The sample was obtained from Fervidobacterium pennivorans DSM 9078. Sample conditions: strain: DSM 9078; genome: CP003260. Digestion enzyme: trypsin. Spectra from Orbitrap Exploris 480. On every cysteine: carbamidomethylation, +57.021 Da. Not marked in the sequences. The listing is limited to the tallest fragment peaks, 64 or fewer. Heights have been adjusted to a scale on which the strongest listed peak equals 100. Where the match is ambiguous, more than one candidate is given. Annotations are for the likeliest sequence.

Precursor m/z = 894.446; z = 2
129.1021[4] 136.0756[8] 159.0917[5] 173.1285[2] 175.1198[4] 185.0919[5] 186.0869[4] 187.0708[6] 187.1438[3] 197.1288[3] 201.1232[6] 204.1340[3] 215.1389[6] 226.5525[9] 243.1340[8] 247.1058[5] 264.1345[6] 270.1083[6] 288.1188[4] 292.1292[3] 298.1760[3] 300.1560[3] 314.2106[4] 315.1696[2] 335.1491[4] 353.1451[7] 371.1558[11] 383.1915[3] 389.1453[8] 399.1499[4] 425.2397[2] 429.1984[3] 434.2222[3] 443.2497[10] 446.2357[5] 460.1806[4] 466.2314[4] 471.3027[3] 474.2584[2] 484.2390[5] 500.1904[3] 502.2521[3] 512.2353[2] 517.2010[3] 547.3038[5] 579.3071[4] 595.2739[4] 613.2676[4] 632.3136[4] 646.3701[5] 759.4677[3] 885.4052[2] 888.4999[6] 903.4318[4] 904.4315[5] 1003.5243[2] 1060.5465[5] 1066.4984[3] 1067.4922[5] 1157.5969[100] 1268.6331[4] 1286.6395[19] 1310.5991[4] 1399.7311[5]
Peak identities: y1 +R at 175.12 | y2 +C at 335.15 | y3 +V at 434.22 | y4 +L at 547.30 | y5 +V at 646.37 | y6 +I at 759.47 | y7 +E at 888.50 | y8 +D at 1003.52 | y9 +G at 1060.55 | y10 +P at 1157.60 | y10++ at 579.31 | y11 +E at 1286.64 | y12 +L at 1399.73 | b2 +GE at 187.07 | b3 +T at 288.12 | b5 +TL at 502.25 | y11-H2O at 1268.63 | b3-H2O at 270.11 | b4-H2O at 371.16 | b5-H2O at 484.24 | a5 at 474.26 | int(TL-CO) at 187.14 | int(TL-H2O) at 197.13 | int(TL) at 215.14 | int(LE) at 243.13 | int(EPGD) at 399.15 | int(PGDEI) at 512.24
Shortlist:
- GETTLEPGDEIVLVCR [99%]
Modifications: only the fixed ones | Share of listed intensity explained: 59% | Source protein: K+ transport system, NAD-binding component (Ferpe_1953, H9UEQ9) | Species: Fervidobacterium pennivorans | Neutral mass: 1786.877 Da | Residues whose order the peaks leave open: G1-E2
Another precursor seems to contribute: QYNAGWYGDVWNQGK, 2+, precursor 893.40. Ions: y2 at 204.13 | b2 at 292.13 | y4 at 446.24 | y5 at 632.31 | y8 at 903.43 | y9 at 1066.50